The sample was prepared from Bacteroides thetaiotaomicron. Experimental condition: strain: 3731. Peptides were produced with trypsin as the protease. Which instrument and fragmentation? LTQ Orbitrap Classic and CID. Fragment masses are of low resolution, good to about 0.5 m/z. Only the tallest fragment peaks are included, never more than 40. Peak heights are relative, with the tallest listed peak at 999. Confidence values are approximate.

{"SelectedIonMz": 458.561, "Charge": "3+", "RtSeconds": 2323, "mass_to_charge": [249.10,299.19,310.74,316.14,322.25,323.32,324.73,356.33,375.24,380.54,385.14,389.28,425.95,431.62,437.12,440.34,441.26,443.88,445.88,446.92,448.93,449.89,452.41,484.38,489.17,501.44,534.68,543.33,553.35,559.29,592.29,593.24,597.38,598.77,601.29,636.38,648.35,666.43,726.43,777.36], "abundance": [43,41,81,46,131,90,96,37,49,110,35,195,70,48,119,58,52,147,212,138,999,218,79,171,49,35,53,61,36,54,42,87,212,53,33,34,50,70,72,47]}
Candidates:
- SREQFELSSYK, secure
PTMs: none | Elemental formula: C60H92N16O21 | Theoretical neutral mass: 1372.6623 Da | Cleavages seen: 3 of 10 | Organism: Bacteroides thetaiotaomicron | Neutral mass: 1372.661 Da | Order taken from the database: S1-F5, S8-K11
Ion assignments: 484.38 = y4, 597.38 = y5, 299.19 = y5^2+, 726.43 = y6, 648.35 = b5, 324.73 = b5^2+, 777.36 = b6, 389.28 = b6^2+, 445.88 = b7^2+